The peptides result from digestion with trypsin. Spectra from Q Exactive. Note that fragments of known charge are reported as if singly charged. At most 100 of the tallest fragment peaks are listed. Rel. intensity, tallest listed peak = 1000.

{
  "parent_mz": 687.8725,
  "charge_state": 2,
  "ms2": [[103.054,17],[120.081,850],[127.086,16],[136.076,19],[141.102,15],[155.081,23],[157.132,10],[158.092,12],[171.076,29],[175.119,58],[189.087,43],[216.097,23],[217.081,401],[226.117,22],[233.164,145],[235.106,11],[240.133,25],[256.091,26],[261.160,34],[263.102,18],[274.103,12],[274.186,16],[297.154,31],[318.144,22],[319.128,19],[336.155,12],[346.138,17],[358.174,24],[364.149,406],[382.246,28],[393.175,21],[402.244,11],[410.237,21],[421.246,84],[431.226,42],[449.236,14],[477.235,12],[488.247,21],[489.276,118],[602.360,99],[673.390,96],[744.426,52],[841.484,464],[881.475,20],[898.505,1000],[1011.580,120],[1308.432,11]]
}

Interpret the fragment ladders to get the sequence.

Converting the precursor at m/z 687.8725 (2+) to neutral mass gives 1373.730 Da.

y fragments, read from the C-terminus, starting with one water and one proton (19.018):
y1 175.119: +156.101 = R
y2 274.186: +99.067 = V
y3 402.244: +128.058 = Q
y4 489.276: +87.032 = S
y5 602.360: +113.084 = L/I
y6 673.390: +71.030 = A
y7 744.426: +71.036 = A
y8 841.484: +97.058 = P
y9 898.505: +57.021 = G
y10 1011.580: +113.075 = L/I
From: last y ion; to: whole peptide (MH+); difference: 363.16 = a gap of unknown composition

b ladder as read from the N-terminus, with a proton (1.007) as the base:
b2 217.081: +216.074 = a mass that would fit D + T, or E + S
b3 364.149: +147.068 = F
b4 477.235: +113.086 = L/I

The steps fix [216.074]FLGPAALSQVR, where a mass stands for residues that they leave open. L = Leu or Ile.

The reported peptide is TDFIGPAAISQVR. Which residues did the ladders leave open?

- TD: calculated 216.075, observed 216.074
Peptide mass: 1373.730 Da (calculated).

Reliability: near certain
Matched peaks: 898.505 y9 | 120.081 Imm-F | 841.484 y8 | 364.149 b3 | 217.081 b2 | 233.164 int FI-CO | 1011.580 y10 | 489.276 y4 | 602.360 y5 | 673.390 y6 | 421.246 y8 2+ | 175.119 y1 | 744.426 y7 | 189.087 a2 | 261.160 int FI | 297.154 int GPAA | 240.133 int PAA | 216.097 int SQ | 155.081 int GP | 226.117 int GPA | 881.475 y9-NH3 | 263.102 int DF | 346.138 b3-H2O | 274.186 y2 | 127.086 int GP-CO | 449.236 a4 | 158.092 y1-NH3 | 336.155 a3 | 477.235 b4 | 235.106 int DF-CO | 402.244 y3